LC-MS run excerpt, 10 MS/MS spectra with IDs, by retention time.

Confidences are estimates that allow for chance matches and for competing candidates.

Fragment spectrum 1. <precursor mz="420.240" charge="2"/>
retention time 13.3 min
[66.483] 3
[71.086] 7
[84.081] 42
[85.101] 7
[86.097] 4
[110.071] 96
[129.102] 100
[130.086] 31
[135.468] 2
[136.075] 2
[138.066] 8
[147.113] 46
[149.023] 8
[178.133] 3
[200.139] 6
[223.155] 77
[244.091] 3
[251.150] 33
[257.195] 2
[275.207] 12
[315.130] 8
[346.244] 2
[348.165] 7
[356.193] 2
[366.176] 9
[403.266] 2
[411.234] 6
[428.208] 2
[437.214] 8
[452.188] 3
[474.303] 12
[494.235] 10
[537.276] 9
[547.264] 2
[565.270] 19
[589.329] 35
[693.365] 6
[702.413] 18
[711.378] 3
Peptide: HIDAGAKK
Posterior probability: 99%
Lower-ranked matches: nothing close
Matched intensity: 92% | Residues the ladder does not order: none
Fragment matches:
ion	m/z
y1	147.113
y2	275.207
y3	346.244
y4	403.266
y5	474.303
y6	589.329
y7	702.413
b2	251.150
b3	366.176
b4	437.214
b5	494.235
b6	565.270
b7	693.365
y1-H2O	129.102
y1-NH3	130.086
y2-H2O	257.195
b3-H2O	348.165
b6-H2O	547.264
a2	223.155
a6	537.276
parent-H2O^2	411.234
int AK	200.139
int DAG	244.091
int DAGA	315.130
imm(K-NH3)	84.081
imm(L/I)	86.097
imm(H)	110.071

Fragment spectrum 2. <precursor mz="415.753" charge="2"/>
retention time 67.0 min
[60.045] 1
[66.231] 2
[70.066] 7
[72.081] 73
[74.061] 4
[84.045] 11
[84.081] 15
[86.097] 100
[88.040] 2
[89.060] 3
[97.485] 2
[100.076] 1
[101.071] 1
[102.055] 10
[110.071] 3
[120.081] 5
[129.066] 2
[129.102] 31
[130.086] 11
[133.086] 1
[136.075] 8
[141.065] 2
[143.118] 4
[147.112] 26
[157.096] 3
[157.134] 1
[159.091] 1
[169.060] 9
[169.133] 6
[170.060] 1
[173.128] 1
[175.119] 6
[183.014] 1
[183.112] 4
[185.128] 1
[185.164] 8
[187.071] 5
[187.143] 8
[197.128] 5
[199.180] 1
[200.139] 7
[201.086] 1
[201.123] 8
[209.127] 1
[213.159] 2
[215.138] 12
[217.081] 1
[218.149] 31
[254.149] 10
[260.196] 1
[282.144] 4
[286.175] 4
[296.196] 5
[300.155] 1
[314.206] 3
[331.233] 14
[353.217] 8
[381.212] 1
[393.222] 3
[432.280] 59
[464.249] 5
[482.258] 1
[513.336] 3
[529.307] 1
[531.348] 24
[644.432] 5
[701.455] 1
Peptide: EGLVTLAK
Posterior probability: 99%
Lower-ranked matches: nothing close
Matched intensity: 83% | Residues the ladder does not order: none
Fragment matches:
ion	m/z
y1	147.112
y2	218.149
y3	331.233
y4	432.280
y5	531.348
y6	644.432
y7	701.455
b2	187.071
b3	300.155
y1-H2O	129.102
y1-NH3	130.086
y2-H2O	200.139
y2-NH3	201.123
y3-NH3	314.206
y5-H2O	513.336
b2-H2O	169.060
b3-H2O	282.144
b4-H2O	381.212
b5-H2O	482.258
a1	102.055
int LA-CO	157.134
int LA	185.128
int LV-CO	185.164
int TL-CO	187.143
int TL-H2O	197.128
int LV	213.159
int TL	215.138
int TLA	286.175
imm(V)	72.081
imm(T)	74.061
imm(E-H2O)	84.045
imm(K-NH3)	84.081
imm(L/I)	86.097

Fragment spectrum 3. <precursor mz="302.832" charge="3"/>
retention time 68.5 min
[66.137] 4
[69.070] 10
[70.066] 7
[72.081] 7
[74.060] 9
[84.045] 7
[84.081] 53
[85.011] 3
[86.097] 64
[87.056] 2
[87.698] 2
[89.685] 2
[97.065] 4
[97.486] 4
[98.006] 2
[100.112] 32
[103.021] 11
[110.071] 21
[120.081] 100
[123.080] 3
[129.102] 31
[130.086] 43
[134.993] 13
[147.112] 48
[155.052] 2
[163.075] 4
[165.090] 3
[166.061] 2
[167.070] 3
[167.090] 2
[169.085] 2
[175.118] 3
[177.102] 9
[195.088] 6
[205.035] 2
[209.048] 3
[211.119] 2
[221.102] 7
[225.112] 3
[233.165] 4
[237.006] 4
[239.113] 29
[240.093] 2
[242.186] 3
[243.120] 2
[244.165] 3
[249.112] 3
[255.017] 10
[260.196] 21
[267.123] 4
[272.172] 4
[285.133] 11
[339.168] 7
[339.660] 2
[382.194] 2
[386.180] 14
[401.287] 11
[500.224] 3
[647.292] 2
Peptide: THFNFIK
Posterior probability: 98%
Lower-ranked matches: nothing close
Matched intensity: 69% | Residues the ladder does not order: T1-H2
Fragment matches:
ion	m/z
y1	147.112
y1^2	74.060
y2	260.196
b2	239.113
b3	386.180
b4	500.224
b5	647.292
y1-H2O	129.102
y1-NH3	130.086
y2-H2O	242.186
b2-H2O	221.102
a2	211.119
int HF	285.133
imm(K-NH3)	84.081
imm(L/I)	86.097
imm(N)	87.056
imm(H)	110.071
imm(F)	120.081

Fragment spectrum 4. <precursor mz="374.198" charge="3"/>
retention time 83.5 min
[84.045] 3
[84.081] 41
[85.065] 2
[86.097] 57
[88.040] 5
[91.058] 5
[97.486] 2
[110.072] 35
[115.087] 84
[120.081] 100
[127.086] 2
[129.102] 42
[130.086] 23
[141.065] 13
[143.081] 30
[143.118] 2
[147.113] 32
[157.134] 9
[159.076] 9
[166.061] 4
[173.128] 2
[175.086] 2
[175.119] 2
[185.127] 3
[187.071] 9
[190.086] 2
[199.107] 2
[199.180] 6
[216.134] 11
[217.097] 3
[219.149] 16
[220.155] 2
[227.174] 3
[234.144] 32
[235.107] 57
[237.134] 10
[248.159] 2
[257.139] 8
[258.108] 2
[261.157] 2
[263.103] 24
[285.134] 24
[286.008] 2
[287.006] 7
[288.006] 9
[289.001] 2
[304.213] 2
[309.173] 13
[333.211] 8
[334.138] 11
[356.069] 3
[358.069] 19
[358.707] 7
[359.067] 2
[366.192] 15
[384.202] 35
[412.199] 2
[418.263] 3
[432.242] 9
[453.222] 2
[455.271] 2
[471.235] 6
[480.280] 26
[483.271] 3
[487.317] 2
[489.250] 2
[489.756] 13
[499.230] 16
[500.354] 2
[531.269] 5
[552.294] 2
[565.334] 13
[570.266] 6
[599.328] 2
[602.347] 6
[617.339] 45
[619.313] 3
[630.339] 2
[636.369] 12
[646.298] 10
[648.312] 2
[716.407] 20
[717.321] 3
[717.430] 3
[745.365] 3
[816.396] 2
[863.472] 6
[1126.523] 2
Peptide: AADFVHFVSK
Posterior probability: 99%
Lower-ranked matches: nothing close
Matched intensity: 74% | Residues the ladder does not order: none
Fragment matches:
ion	m/z
y1	147.113
y2	234.144
y3	333.211
y4	480.280
y5	617.339
y5^2	309.173
y6	716.407
y6^2	358.707
y7	863.472
y7^2	432.242
y8^2	489.756
b2	143.081
b3	258.108
y1-H2O	129.102
y1-NH3	130.086
y2-H2O	216.134
y5-H2O	599.328
a2	115.087
int AD-CO	159.076
int AD	187.071
int DF-CO	235.107
int VH	237.134
int HF-CO	257.139
int DF	263.103
int HF	285.134
int ADF	334.138
int FVH	384.202
int HFVS	471.235
int VHFV	483.271
int DFVH	499.230
int FVHF	531.269
imm(K-NH3)	84.081
imm(D)	88.040
imm(H)	110.072
imm(F)	120.081

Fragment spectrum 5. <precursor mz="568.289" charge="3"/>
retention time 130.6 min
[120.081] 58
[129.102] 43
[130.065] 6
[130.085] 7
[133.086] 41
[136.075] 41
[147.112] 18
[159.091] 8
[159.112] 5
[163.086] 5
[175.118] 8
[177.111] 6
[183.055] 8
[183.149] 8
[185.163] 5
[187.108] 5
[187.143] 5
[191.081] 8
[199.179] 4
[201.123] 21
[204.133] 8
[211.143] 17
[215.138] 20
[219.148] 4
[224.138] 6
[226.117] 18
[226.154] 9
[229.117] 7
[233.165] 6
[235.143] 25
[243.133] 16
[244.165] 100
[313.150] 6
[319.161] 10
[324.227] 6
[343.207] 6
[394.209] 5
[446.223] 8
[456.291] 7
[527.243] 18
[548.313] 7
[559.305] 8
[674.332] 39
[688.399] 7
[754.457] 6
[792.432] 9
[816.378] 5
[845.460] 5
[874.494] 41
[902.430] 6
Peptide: LEPQSVDFLDISDPK
Posterior probability: 99%
Lower-ranked matches: nothing close
Matched intensity: 48% | Residues the ladder does not order: L1-E2, P3-F8, S12-D13
Fragment matches:
ion	m/z
y1	147.112
y2	244.165
y4	446.223
y5	559.305
y6	674.332
y7^2	394.209
b2	243.133
y1-H2O	129.102
y1-NH3	130.085
y2-H2O	226.154
a2	215.138
int PQS	313.150
int PQSVD	527.243
imm(F)	120.081

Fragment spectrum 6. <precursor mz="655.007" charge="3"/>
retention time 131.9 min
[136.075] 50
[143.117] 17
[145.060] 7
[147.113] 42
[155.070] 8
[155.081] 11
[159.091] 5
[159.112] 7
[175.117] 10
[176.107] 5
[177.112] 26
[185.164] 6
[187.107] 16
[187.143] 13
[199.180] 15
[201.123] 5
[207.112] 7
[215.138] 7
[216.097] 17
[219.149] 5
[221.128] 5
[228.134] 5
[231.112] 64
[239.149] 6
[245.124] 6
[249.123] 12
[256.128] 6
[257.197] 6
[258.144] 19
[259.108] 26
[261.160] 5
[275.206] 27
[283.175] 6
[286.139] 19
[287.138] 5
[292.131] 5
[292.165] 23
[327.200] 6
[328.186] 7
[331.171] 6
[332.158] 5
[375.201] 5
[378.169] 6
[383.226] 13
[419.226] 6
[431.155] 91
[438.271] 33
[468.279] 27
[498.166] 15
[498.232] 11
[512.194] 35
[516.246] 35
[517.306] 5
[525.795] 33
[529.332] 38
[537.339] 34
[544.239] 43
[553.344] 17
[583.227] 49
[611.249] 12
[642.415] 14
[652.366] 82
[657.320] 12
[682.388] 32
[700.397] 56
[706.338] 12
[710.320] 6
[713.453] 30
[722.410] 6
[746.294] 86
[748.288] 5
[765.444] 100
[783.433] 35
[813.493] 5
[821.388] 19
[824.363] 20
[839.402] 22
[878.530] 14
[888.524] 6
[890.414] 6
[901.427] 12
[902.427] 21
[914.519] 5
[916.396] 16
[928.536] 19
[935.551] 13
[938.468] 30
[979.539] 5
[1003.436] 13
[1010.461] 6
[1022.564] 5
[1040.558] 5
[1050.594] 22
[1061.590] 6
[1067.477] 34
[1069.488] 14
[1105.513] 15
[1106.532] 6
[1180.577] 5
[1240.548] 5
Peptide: RLPSVETLGSVNVIC(mmts)SDK
Posterior probability: 90%
Lower-ranked matches: nothing close
Matched intensity: 12% | Residues the ladder does not order: R1-V5, S10-V11, C15-D17
Fragment matches:
ion	m/z
y1	147.113
y4	498.166
y5	611.249
y6	710.320
y7	824.363
y9	1010.461
y10	1067.477
y11	1180.577
b5	553.344
b6	682.388
b7	783.433
b10-H2O	1022.564

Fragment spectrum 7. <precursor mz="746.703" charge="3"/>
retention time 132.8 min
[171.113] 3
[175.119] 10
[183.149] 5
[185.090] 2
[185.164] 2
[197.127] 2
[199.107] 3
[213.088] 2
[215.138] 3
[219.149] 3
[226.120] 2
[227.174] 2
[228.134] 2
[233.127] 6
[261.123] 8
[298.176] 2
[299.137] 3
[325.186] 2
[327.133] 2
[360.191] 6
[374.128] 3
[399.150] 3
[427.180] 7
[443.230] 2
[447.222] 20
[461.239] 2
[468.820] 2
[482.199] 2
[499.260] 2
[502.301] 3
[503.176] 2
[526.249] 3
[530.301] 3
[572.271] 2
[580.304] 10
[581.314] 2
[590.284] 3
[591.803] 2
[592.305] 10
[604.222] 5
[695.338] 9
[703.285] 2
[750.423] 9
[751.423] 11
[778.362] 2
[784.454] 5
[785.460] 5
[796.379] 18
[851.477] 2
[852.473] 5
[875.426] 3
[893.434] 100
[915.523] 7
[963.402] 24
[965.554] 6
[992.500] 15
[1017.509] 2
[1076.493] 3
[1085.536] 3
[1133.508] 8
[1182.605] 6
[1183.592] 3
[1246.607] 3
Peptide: GIPYVTESGNDIVPTDELYR
Posterior probability: 90%
Lower-ranked matches: nothing close
Matched intensity: 59% | Residues the ladder does not order: G1-I2, P3-V5, T6-D11, E17-Y19
Fragment matches:
ion	m/z
y1	175.119
y4	580.304
y5	695.338
y6	796.379
y7	893.434
y7^2	447.222
y8	992.500
b2	171.113
b5	530.301
b11	1133.508
b12	1246.607
y6-H2O	778.362
y7-H2O	875.426
a5	502.301
int VP	197.127
int PT	199.107
int PY-CO	233.127
int PY	261.123
int VPT	298.176
int PYV	360.191
int SGND	374.128
int PYVT	461.239
int PYVTE	590.284

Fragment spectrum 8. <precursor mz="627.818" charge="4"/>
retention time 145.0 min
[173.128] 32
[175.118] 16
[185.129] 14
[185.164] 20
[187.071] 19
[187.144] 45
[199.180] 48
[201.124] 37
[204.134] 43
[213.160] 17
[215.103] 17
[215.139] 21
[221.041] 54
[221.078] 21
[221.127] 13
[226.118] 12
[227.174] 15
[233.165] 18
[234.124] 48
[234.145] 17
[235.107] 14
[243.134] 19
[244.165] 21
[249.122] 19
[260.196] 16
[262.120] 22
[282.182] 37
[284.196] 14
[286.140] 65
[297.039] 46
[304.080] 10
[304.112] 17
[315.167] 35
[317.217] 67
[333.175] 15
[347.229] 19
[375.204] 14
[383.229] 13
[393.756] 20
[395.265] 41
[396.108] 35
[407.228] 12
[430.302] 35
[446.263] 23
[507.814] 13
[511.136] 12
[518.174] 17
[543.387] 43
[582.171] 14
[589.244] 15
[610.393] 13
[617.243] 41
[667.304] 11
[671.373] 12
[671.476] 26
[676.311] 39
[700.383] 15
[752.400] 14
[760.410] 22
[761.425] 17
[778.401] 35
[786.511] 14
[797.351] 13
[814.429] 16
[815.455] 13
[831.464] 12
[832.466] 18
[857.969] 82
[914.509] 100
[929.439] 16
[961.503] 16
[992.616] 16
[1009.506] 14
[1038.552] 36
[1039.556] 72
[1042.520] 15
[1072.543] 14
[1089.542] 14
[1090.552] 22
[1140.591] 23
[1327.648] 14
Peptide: M(ox)C(mmts)VDAVLSLDRNDLDDKLIGIK
Posterior probability: 99%
Lower-ranked matches: nothing close
Matched intensity: 32% | Residues the ladder does not order: M1-C2, S8-D13, L14-D15, I21-K22
Fragment matches:
ion	m/z
y2	260.196
y3	317.217
y4	430.302
y5	543.387
y6	671.476
y7	786.511
y7^2	393.756
y9^2	507.814
y15^2	857.969
y16^2	914.509
b2	297.039
b3	396.108
b4	511.136
b5	582.171
b5-CH4SO	518.174
b6-CH4SO	617.243
int AVL	284.196
int VDA	286.140

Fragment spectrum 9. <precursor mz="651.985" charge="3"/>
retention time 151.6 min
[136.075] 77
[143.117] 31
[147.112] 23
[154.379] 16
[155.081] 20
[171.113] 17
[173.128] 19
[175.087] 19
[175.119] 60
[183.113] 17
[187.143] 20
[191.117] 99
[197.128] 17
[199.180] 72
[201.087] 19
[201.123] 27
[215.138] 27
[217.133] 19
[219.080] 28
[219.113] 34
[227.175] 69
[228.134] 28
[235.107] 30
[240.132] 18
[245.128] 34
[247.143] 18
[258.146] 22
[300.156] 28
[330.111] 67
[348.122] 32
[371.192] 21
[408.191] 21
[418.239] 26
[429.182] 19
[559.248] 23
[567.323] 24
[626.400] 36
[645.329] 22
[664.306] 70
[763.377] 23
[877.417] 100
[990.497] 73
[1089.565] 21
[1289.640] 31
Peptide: FAEM(ox)AVEAVINVMDKDR
Posterior probability: 99%
Lower-ranked matches: nothing close
Matched intensity: 47% | Residues the ladder does not order: F1-A2, E3-V6, E7-A8, M13-D14, K15-D16
Fragment matches:
ion	m/z
y1	175.119
y3	418.239
y5	664.306
y6	763.377
y7	877.417
y8	990.497
y9	1089.565
y11	1289.640
y11^2	645.329
b2	219.113
a2	191.117
int AVE	300.156
int AEM(ox)-H2O	330.111
int AEM(ox)	348.122
int AVEA	371.192

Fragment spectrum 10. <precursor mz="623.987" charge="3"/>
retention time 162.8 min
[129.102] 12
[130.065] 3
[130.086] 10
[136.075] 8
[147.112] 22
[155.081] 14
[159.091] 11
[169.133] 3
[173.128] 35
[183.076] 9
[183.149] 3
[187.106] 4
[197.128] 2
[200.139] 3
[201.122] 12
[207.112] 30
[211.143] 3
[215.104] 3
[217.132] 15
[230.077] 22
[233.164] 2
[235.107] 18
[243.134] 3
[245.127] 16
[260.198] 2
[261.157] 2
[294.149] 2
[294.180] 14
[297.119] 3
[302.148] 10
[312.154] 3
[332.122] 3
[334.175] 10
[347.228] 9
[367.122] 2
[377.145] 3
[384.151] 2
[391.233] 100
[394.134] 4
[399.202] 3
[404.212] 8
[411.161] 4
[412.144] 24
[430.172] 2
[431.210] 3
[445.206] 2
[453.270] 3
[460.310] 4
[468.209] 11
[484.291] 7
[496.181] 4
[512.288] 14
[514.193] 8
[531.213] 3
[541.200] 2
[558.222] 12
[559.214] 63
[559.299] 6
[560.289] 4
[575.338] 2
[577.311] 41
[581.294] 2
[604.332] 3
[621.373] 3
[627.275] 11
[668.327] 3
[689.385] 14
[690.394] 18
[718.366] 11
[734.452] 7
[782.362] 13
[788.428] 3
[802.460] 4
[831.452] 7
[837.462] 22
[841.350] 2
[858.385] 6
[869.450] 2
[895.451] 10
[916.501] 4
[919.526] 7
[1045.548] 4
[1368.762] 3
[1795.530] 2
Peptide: SFVVWDQIINSISSM(ox)K
Posterior probability: 99%
Lower-ranked matches: nothing close
Matched intensity: 23% | Residues the ladder does not order: S1-F2, V4-I8
Fragment matches:
ion	m/z
y1	147.112
y2	294.149
y4	468.209
y5	581.294
y6	668.327
y7	782.362
y8	895.451
b2	235.107
b3	334.175
y1-H2O	129.102
y1-NH3	130.086
y4-CH4SO	404.212
y6-CH4SO	604.332
y7-CH4SO	718.366
y8-CH4SO	831.452
y10-NH3^2	560.289
a2	207.112
imm(W)	159.091

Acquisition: The sample was taken from Saccharomyces cerevisiae. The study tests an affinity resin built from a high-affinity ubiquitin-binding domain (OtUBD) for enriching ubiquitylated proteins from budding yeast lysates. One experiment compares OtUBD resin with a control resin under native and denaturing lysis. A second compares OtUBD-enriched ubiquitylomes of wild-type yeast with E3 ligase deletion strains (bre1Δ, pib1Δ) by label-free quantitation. Proteolytic enzyme: trypsin. Tandem mass spectra were obtained on Q Exactive.